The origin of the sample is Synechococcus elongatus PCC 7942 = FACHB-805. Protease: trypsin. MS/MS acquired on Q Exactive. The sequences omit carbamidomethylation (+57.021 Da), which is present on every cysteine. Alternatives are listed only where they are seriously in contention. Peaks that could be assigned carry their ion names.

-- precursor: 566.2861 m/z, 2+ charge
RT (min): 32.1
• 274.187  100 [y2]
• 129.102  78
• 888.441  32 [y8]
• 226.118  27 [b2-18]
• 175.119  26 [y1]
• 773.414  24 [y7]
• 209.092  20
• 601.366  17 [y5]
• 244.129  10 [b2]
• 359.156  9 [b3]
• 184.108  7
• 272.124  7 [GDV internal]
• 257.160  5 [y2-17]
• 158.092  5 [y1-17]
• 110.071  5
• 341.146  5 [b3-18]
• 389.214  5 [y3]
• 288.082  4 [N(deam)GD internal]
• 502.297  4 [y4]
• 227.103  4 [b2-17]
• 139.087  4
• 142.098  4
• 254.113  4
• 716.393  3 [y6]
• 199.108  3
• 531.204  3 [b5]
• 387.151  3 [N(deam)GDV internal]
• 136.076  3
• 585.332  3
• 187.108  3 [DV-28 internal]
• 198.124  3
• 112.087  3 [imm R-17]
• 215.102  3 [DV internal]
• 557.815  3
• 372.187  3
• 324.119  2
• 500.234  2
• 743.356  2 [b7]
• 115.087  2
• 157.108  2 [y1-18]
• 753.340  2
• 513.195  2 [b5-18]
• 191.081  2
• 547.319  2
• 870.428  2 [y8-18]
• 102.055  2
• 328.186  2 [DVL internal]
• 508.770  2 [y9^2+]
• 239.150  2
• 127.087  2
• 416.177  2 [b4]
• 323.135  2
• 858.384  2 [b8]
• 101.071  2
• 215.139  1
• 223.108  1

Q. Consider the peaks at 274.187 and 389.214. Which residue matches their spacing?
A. The observed gap, 115.027, agrees with the residue mass of aspartate (D), 115.027.

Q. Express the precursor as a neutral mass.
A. It comes to 1130.558 Da, via (m/z − 1.00728) × 2.

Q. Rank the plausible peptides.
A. DKN(deam)GDVLDVR
P(correct): 0.99

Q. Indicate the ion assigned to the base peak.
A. m/z 274.187: y2, the last 2 residues (VR), charge 1+.

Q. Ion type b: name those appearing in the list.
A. b2, b3, b4, b5, b7 and b8.

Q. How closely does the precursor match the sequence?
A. Expected m/z 566.2857; deviation +0.8 ppm.